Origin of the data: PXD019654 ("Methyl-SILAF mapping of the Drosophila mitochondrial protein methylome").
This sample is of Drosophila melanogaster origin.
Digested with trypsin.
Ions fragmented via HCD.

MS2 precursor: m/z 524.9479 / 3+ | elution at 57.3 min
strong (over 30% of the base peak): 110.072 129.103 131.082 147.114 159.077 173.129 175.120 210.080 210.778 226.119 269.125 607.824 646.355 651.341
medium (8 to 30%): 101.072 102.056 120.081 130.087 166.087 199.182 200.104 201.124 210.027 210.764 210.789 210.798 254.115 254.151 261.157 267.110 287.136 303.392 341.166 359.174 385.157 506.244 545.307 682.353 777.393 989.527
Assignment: ASISPQQEKETLNK
How sure: good
Could also be: none found
PTMs: none; Error: +4.0 ppm; Matched intensity: 36%; Cleavages seen: 6 of 13; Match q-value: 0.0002; Protein: ATP synthase subunit b, mitochondrial (ATPsynB, Q94516); Protein positions: 215-228; Organism: Drosophila melanogaster; Termini: one end was not made by the enzyme
Peak identities:
m/z 101.072: Imm-Q
m/z 102.056: Imm-E
m/z 129.103: y1-H2O
m/z 130.087: y1-NH3
m/z 131.082: y2++
m/z 147.114: y1
m/z 159.077: b2
m/z 254.151: b3-H2O
m/z 261.157: y2
m/z 607.824: y10++
m/z 651.341: y11++
m/z 989.527: y8